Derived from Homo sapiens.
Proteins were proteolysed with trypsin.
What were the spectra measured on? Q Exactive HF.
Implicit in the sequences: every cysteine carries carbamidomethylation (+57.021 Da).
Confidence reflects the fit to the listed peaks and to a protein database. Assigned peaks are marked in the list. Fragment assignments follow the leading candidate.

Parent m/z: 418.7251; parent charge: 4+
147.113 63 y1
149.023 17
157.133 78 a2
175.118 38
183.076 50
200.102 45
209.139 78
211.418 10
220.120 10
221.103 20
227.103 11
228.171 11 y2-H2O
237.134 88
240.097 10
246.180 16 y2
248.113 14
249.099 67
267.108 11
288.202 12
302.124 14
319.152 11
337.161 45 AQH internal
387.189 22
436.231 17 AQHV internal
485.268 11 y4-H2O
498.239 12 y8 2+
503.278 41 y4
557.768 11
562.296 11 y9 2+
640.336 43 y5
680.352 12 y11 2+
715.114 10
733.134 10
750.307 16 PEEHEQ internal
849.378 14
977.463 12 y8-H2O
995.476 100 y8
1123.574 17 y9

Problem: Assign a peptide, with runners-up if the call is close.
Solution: LAQHVKPEEHEQVK
Estimated probability: 99%
Other candidates: -

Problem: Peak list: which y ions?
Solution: y1, y2, y4, y5, y8, y9 and y11.

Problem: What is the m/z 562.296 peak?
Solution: Peak at m/z 562.296, assigned y9 2+: the last 9 residues (KPEEHEQVK), charge 2+.

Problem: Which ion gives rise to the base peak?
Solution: The ion observed at m/z 995.476 is y8. It represents the last 8 residues (PEEHEQVK), charge 1+.

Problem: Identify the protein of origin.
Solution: Uveal autoantigen with coiled-coil domains and ankyrin repeats (UACA, Q9BZF9), residues 678 to 691.